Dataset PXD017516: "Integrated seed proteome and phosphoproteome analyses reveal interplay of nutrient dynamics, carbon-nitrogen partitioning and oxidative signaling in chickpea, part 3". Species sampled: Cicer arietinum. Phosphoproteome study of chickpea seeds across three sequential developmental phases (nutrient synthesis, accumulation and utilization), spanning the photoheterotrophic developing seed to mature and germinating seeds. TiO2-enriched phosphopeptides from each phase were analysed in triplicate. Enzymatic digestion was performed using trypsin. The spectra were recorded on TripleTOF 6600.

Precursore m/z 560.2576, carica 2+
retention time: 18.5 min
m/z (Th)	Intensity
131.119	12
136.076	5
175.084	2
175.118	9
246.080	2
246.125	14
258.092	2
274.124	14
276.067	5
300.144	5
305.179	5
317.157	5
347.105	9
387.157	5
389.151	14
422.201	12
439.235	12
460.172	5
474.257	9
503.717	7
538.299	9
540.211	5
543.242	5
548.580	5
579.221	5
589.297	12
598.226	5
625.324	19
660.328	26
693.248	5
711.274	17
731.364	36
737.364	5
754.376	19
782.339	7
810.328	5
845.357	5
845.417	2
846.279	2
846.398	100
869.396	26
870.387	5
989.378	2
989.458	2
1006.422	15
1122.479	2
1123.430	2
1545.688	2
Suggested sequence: LC(cam)DAADEAVR (99%)
Chemical formula: C44H74N14O18S; Monoisotopic mass: 1118.5026 Da; Precursor mass error: -1.8 ppm; Share of listed intensity explained: 52%; Bonds covered: 6 of 9; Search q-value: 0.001; Protein match: glutamate synthase (ferredoxin) (LOC101506279, A0A1S2XST0); Organism: Cicer arietinum; Neutral mass: 1118.501 Da
Identified fragments:
y1	175.118
y5	589.297
y6	660.328
y7	731.364
y8	846.398
y9	1006.422
y9++	503.717
b2	274.124
b3	389.151
a2	246.125
int(C(cam)D)	276.067
int(C(cam)DA)	347.105